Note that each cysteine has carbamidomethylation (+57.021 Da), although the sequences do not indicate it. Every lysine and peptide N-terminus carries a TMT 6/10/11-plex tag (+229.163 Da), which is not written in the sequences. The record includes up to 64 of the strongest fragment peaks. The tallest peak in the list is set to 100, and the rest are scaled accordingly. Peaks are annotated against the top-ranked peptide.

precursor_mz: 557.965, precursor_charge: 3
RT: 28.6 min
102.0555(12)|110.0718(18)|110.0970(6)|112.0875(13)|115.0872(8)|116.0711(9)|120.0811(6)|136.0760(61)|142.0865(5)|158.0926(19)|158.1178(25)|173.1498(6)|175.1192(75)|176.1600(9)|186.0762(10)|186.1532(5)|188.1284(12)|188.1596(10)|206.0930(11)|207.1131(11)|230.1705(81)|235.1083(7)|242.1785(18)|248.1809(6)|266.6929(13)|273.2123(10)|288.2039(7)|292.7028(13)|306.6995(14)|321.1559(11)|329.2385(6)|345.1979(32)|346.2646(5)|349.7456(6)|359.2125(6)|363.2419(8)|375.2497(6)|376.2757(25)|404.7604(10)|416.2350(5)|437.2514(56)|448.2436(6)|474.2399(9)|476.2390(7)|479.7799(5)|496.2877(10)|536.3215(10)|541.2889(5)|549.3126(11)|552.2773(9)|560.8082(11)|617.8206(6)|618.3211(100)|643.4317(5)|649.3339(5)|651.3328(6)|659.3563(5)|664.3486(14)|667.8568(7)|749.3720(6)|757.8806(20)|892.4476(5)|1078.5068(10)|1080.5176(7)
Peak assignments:
175.1192  y1
437.2514  y3
552.2773  y4
664.3486  y9++
345.1979  b1
476.2390  b2
496.2877  b5++
560.8082  b6++
618.3211  b7++
667.8568  b8++
158.0926  y1-NH3
321.1559  y2-NH3
448.2436  a2
659.3563  GKED internal
102.0555  imm E
112.0875  imm R-NH3
136.0760  imm Y
230.1705  cleaved tag
Potential peptides:
1. DMTGKEDVYR (secure)
Modified residues: only the fixed ones; Formula: C66[13C]8H120N16[15N]2O23S; Matched intensity: 55%; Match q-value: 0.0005; Protein: Coatomer subunit gamma-2 (Copg2, Q9QXK3); Protein positions: 112-121; Species: Mus musculus; Measured neutral mass: 1670.873 Da; Residues whose order the peaks leave open: T3-K5

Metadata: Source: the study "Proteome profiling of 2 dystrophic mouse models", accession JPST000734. Sample source (organism): Mus musculus. Recorded for this sample: strain: C57BL/6 background; material: tibialis anterior muscle; health: mixed: healthy and Duchenne muscular dystrophy models; multiplexed genotypes: wild type, mdx, mdx52 (3 mice each); fraction: IEF fraction 45. Protease used: trypsin. The instrument was Q Exactive, and the fragmentation method was HCD.